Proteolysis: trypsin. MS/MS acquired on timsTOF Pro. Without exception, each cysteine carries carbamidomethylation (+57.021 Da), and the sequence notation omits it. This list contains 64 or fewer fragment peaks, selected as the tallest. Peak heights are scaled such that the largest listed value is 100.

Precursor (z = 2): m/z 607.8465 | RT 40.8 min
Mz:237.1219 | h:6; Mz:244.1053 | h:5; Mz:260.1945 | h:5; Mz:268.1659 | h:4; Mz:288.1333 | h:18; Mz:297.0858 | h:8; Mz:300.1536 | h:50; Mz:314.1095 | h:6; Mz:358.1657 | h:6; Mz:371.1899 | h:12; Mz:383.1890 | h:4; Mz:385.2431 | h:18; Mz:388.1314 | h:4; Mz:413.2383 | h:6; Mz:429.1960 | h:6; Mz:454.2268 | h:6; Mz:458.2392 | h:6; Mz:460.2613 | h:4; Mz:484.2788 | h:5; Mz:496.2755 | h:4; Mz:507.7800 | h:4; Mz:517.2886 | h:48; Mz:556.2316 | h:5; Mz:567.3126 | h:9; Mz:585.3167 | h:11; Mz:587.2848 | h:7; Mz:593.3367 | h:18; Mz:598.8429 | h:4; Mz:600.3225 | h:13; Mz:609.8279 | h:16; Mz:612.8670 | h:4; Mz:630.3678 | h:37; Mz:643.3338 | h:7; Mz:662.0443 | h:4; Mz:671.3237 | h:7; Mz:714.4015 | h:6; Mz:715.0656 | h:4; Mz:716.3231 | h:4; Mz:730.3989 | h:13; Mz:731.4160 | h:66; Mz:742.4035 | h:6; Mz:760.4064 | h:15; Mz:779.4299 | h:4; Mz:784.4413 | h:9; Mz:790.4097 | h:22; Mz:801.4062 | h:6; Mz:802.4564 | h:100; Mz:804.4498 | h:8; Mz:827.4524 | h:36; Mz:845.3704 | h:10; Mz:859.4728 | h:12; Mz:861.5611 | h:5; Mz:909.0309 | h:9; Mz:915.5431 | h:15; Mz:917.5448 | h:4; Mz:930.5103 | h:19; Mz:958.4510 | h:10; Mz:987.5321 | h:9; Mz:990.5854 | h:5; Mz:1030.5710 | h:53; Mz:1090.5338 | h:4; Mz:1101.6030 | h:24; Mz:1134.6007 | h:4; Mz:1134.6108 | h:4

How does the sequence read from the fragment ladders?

Precursor at m/z 607.8465 and 2+, hence neutral mass 1213.678 Da.

The y-ion series, read from the C-terminus, with a start of 19.018 (water plus a proton):
y ion 460.2613: +441.2435 = a stretch that the mass alone does not identify
y ion 517.2886: +57.0273 = G
y ion 630.3678: +113.0792 = L/I
y ion 731.4160: +101.0482 = T
y ion 802.4564: +71.0404 = A
y ion 915.5431: +113.0867 = L/I
y ion 1030.5710: +115.0279 = D
y ion 1101.6030: +71.0320 = A
Delta mass, final y ion to intact peptide (MH+): 113.08 = L/I

b ladder from the N-terminus, baseline proton = 1.007:
b ion 300.1536: +299.1463 = a gap (could be L/I + W, in either order)
b ion 413.2383: +113.0847 = L/I
b ion 484.2788: +71.0405 = A
b ion 585.3167: +101.0379 = T

Putting the steps together: LADLATLG[gap 441.2435]. This is not a full sequence. L stands for leucine or isoleucine, which have the same mass.

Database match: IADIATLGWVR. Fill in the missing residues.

WVR weighs 441.249, for the gap of 441.2435.
Calculated mass 1213.682 Da; observed 1213.678 Da.

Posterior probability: 0.99
Peak identities:
mz,ion
244.11,internal GW
300.15,b3
371.19,internal ADIA
385.24,a4
413.24,b4
458.24,internal TLGW
460.26,y3
484.28,b5
517.29,y4
567.31,b6-H2O
585.32,b6
598.84,precursor-H2O^2
630.37,y5
714.40,y6-NH3
731.42,y6
784.44,y7-H2O
802.46,y7
915.54,y8
1030.57,y9
1101.60,y10